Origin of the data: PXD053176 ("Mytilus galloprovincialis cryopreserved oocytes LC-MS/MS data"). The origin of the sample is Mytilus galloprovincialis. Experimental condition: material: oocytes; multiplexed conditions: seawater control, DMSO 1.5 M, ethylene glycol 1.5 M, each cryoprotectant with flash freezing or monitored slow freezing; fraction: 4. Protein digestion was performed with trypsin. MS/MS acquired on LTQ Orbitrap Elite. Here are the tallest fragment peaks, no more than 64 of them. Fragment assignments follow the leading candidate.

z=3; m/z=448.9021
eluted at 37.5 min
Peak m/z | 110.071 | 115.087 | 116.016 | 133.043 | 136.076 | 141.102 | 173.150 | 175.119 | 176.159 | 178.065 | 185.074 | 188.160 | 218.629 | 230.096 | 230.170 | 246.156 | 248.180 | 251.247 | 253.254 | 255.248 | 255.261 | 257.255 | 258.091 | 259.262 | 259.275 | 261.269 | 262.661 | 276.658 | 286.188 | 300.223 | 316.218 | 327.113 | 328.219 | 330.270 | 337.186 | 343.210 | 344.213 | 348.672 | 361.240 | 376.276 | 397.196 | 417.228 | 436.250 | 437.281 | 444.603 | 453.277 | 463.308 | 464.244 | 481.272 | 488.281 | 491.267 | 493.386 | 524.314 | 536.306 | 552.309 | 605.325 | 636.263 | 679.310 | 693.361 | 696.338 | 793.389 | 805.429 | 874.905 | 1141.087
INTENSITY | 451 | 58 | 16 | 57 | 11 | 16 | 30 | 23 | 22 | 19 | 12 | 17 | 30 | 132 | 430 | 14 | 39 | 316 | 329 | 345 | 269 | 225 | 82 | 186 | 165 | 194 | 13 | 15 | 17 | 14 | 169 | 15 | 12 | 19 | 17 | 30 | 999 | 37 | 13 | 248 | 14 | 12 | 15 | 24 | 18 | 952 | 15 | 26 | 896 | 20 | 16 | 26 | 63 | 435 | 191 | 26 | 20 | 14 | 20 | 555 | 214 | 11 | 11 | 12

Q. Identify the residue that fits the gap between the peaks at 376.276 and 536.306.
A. Observed 160.030, residue mass 160.031, matched to cysteine (C) with carbamidomethylation.

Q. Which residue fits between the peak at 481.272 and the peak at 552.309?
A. They sit 71.037 apart, and that matches alanine (A) (residue mass 71.037).

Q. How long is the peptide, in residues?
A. 7 residues.

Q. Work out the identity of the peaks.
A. imm H = 110.07, imm C(cam) = 133.04, internal PC[+57.0215]-28 = 230.10, tag ion = 230.17, internal PC[+57.0215] = 258.09, b3^2 = 276.66, a1 = 316.22, b1 = 344.21, y3^2 = 348.67, y1 = 376.28, y4^2 = 397.20, a2 = 453.28, b2-17 = 464.24, b2 = 481.27, a3 = 524.31, y2 = 536.31, b3 = 552.31, y3-17 = 679.31, y3 = 696.34, y4 = 793.39

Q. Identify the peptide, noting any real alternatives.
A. [+229.1629]-NHAPC[+57.0215]C[+57.0215]K[+229.1629]
Estimated confidence: 0.99

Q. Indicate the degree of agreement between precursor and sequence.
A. Computed m/z 448.9021, giving 0.0 ppm error.

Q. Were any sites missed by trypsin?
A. No missed cleavages.

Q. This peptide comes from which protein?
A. Uncharacterized protein (MGAL_10B022346, A0A8B6ETT5), residues 197 to 203.

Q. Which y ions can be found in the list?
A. y1, y2, y3 and y4.